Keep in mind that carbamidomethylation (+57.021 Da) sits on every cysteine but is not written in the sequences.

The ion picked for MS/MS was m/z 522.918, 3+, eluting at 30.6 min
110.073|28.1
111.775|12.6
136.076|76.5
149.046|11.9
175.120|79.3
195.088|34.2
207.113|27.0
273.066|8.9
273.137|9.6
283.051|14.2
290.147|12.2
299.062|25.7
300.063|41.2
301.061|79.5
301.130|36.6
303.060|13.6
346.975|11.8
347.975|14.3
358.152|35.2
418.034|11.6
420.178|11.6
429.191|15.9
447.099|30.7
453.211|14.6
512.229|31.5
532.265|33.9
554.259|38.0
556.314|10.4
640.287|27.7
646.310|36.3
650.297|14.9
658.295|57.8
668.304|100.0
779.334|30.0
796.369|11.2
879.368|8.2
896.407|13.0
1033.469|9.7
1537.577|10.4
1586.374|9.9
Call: GHYATQLQNTYDR
Match probability: 0.99
Lower-ranked matches: none in contention
PTMs: none | Cleavages seen: 10 of 12 | Taxon: Homo sapiens | Neutral mass: 1565.732 Da | Order not fixed by the main ion series: G1-H2, T5-Q6
Peak annotations: 110.073 is imm(H); 136.076 is imm(Y); 175.120 is y1; 195.088 is b2; 273.137 is int. HY-CO; 290.147 is y2; 301.130 is int. HY; 358.152 is b3; 429.191 is b4; 453.211 is y3; 512.229 is b5-H2O; 554.259 is y4; 640.287 is b6-H2O; 650.297 is y5-H2O; 658.295 is b6; 668.304 is y5; 779.334 is y6-NH3; 796.369 is y6

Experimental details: Sample from Homo sapiens. Fragmentation used: HCD.